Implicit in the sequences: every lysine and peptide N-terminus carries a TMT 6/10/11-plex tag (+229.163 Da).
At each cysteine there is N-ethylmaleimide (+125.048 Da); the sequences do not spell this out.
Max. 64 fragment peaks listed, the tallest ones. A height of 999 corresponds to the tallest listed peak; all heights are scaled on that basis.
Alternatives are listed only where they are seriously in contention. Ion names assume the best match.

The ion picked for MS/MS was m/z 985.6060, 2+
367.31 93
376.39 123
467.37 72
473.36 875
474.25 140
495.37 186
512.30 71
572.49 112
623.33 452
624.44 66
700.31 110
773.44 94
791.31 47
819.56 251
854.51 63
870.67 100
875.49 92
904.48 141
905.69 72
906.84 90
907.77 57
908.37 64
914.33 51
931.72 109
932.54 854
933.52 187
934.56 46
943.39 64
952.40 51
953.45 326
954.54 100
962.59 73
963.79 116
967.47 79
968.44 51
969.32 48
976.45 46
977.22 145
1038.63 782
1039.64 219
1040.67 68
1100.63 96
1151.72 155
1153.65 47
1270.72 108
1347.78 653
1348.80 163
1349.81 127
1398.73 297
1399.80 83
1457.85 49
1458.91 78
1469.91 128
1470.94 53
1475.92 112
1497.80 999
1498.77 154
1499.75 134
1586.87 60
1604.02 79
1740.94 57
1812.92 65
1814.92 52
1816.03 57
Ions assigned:
ion	m/z
y1 +K	376.39
y2 +P	473.36
y3 +V	572.49
y4 +Q	700.31
y6 +GL	870.67
y8 +PA	1038.63
y9 +L	1151.72
y11 +PV	1347.78
y12 +Q	1475.92
y13 +Q	1604.02
b1 +H	367.31
b2 +Q	495.37
b3 +Q	623.33
b5 +PV	819.56
b6 +L	932.54
b8 +PA	1100.63
b10 +GL	1270.72
b11 +Q	1398.73
b12 +V	1497.80
y12-18	1457.85
y12-17	1458.91
y13-17	1586.87
b6-18	914.33
a2	467.37
a5	791.31
a6	904.48
a12	1469.91
precursor-18^2	976.45
y2 13C	474.25
b3 13C	624.44
b6 13C	933.52
y8 13C	1039.64
y11 13C	1348.80
b11 13C	1399.80
b12 13C	1498.77
Proposed peptide: HQQPVLPAGLQVPK - almost certain
Modified residues: only the fixed ones
Monoisotopic mass: 1969.1879 Da
Error: +4.9 ppm
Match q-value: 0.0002
Protein: Exosome complex component 10 (Exosc10, P56960)
Order not shown by the fragments: P4-V5, P7-A8, G9-L10

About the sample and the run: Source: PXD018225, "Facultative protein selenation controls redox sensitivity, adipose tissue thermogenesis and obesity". Sample source (organism): Mus musculus. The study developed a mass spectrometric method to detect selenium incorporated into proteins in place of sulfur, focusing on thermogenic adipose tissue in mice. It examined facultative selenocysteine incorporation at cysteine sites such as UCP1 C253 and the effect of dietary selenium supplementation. Protein digestion was performed with trypsin. Instrument = LTQ Orbitrap Velos; fragmentation = CID. Low-resolution MS/MS; allow 0.5 m/z on fragment masses.